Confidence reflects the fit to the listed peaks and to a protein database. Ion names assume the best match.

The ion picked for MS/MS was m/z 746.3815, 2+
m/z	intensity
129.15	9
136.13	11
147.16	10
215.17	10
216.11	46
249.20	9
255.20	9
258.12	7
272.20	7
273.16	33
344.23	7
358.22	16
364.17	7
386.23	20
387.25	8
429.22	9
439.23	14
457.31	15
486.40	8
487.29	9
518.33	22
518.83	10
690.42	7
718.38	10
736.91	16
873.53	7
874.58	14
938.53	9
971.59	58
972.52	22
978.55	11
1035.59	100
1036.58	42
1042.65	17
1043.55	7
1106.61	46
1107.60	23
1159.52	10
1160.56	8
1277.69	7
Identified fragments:
147.16  y1
938.53  y8
1035.59  y9
518.33  y9^2+
1106.61  y10
216.11  b2
273.16  b3
386.23  b4
457.31  b5
129.15  y1-H2O
255.20  b3-H2O
439.23  b5-H2O
690.42  b8-H2O
358.22  a4
429.22  a5
1036.58  y9 isotope
1107.60  y10 isotope
Possible peptides:
1) NTGIAPGPM(+15.99)LTEFK (0.90)
Theoretical neutral mass: 1490.7439 Da
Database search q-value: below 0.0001
From protein: Large ribosomal subunit protein uL10 (rpl10, A9A578)
Protein positions: 127-140
Taxon: Nitrosopumilus maritimus
Observed mass: 1490.748 Da

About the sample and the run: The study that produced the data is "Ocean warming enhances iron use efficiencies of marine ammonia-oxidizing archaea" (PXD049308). The sample analysed here came from Nitrosopumilus maritimus SCM1. Sample details: strain: SCM1; material: whole cells; medium: trace metal clean medium with 1 mM ammonia. Peptides were generated by digestion with trypsin. The mass spectrometer was Orbitrap Fusion. Expect fragment mass errors of up to 0.5 m/z.